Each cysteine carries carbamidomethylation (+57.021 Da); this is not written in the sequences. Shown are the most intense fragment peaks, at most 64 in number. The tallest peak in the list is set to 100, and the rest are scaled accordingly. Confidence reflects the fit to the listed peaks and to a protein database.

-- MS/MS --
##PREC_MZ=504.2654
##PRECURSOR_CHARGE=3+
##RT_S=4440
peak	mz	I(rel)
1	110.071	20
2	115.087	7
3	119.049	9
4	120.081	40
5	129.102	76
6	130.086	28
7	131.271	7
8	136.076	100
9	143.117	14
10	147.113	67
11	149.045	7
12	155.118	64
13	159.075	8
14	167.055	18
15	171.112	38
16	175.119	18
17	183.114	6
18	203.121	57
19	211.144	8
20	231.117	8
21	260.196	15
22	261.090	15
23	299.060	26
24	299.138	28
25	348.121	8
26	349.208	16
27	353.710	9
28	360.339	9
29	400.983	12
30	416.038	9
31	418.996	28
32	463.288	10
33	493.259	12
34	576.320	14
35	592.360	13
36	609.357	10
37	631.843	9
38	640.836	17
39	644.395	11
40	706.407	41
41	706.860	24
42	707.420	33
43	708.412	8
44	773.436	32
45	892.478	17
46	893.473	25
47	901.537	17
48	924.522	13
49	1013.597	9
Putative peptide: VMESYKEAAELIK (high, 99%)
Theoretical neutral mass: 1509.7749 Da
Precursor error: -0.3 ppm
Bonds covered: 7 of 12
Measured neutral mass: 1509.774 Da
Assigned peaks: 147.11 -> y1; 260.20 -> y2; 644.40 -> y6; 773.44 -> y7; 901.54 -> y8; 576.32 -> y10^2; 640.84 -> y11^2; 231.12 -> b2; 129.10 -> y1-18; 130.09 -> y1-17; 631.84 -> y11-18^2; 203.12 -> a2; 348.12 -> internal MES; 136.08 -> imm Y
Likely interfering peptide: IGEPFLTTK, charge 2, m/z 503.28; its peaks: 171.11 -> b2; 349.21 -> y3; 609.36 -> y5; 706.41 -> y6; 892.48 -> y8

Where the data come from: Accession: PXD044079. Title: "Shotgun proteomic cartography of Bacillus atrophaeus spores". Sample origin: Bacillus atrophaeus ATCC 9372. Recorded for this sample: strain: ATCC 9372; material: spores; extract: SDS-PAGE single band, trypsin digest. The peptides result from digestion with trypsin. Which instrument? Q Exactive HF.